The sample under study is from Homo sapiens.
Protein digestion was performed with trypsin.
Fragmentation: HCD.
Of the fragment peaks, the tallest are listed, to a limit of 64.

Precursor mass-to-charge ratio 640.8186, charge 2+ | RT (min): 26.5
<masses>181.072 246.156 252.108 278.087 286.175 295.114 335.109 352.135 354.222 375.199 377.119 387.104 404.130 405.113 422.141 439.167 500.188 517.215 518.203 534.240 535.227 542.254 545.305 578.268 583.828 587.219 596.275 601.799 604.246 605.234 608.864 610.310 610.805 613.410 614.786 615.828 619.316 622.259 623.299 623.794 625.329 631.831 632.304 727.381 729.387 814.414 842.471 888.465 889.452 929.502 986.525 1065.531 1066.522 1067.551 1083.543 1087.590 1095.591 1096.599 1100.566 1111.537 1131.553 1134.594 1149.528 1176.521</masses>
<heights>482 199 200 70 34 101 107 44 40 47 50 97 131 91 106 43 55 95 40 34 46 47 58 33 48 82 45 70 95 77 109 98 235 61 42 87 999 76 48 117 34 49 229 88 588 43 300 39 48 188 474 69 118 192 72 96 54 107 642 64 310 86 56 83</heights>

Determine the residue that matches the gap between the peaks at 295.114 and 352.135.
The gap equals 57.021 and corresponds to glycine (G), which has a residue mass of 57.021.

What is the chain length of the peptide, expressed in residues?
A total of 12 residues.

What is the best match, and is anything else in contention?
(+43.01)-HNGSLSPGLEAR
Estimated confidence: near certain

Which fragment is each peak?
246.156 y2, 375.199 y3, 545.305 y5, 729.387 y7, 842.471 y8, 929.502 y9, 986.525 y10, 1100.566 y11, 181.072 b1, 295.114 b2, 352.135 b3, 439.167 b4, 625.329 y6-17, 1083.543 y11-17, 278.087 b2-17, 335.109 b3-17, 422.141 b4-17, 534.240 b5-18, 535.227 b5-17, 622.259 b6-17, 632.304 prec-17^2

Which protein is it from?
182 kDa tankyrase-1-binding protein (TNKS1BP1, Q9C0C2), residues 1380 to 1391.

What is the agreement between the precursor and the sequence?
That is an error of -3.3 ppm, since the calculated m/z is 640.8207.